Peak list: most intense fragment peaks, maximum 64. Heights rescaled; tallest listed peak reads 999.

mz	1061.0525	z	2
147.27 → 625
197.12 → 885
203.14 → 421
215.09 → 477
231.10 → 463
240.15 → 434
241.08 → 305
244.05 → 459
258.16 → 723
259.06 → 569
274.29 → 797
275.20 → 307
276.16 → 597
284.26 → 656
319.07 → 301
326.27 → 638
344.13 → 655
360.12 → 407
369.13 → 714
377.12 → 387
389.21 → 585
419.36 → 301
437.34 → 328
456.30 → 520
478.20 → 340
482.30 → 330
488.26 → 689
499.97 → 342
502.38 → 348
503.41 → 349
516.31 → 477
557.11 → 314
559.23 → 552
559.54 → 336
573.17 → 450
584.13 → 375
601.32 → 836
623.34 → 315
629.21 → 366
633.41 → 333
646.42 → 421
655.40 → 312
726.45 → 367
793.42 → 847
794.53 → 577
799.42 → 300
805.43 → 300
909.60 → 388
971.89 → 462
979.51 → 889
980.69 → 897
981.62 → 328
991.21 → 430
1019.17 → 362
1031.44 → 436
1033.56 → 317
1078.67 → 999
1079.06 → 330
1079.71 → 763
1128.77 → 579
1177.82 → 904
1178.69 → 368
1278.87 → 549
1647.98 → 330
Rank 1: ITEEQLETVVADFSGLLEK [confident, 99%]
Modifications: none | Theoretical neutral mass: 2120.0889 Da | Mass error: +0.7 ppm | Backbone bonds with an ion: 14 of 18 | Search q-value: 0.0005 | Observed mass: 2120.090 Da | Specificity: one end was not made by the enzyme | Order taken from the database: I1-T2, E4-Q5, L6-E7, A11-D12
Peak labels:
147.27 → 625 = y1
197.12 → 885 = b2-H2O
203.14 → 421 = ?
215.09 → 477 = b2
231.10 → 463 = ?
240.15 → 434 = ?
241.08 → 305 = ?
244.05 → 459 = ?
258.16 → 723 = ?
259.06 → 569 = ?
274.29 → 797 = ?
275.20 → 307 = ?
276.16 → 597 = y2
284.26 → 656 = ?
319.07 → 301 = ?
326.27 → 638 = b3-H2O
344.13 → 655 = b3
360.12 → 407 = ?
369.13 → 714 = ?
377.12 → 387 = ?
389.21 → 585 = y3
419.36 → 301 = ?
437.34 → 328 = ?
456.30 → 520 = ?
478.20 → 340 = ?
482.30 → 330 = ?
488.26 → 689 = ?
499.97 → 342 = ?
502.38 → 348 = y4
503.41 → 349 = ?
516.31 → 477 = ?
557.11 → 314 = ?
559.23 → 552 = y5
559.54 → 336 = ?
573.17 → 450 = ?
584.13 → 375 = ?
601.32 → 836 = b5
623.34 → 315 = ?
629.21 → 366 = ?
633.41 → 333 = ?
646.42 → 421 = y6
655.40 → 312 = ?
726.45 → 367 = ?
793.42 → 847 = y7
794.53 → 577 = ?
799.42 → 300 = ?
805.43 → 300 = ?
909.60 → 388 = ?
971.89 → 462 = ?
979.51 → 889 = y9
980.69 → 897 = ?
981.62 → 328 = ?
991.21 → 430 = ?
1019.17 → 362 = ?
1031.44 → 436 = ?
1033.56 → 317 = ?
1078.67 → 999 = y10
1079.06 → 330 = ?
1079.71 → 763 = ?
1128.77 → 579 = ?
1177.82 → 904 = y11
1178.69 → 368 = y11 isotope
1278.87 → 549 = y12
1647.98 → 330 = ?

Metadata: The protein sample was treated with trypsin for digestion. Ions fragmented via HCD. Fragment masses are of low resolution, good to about 0.5 m/z.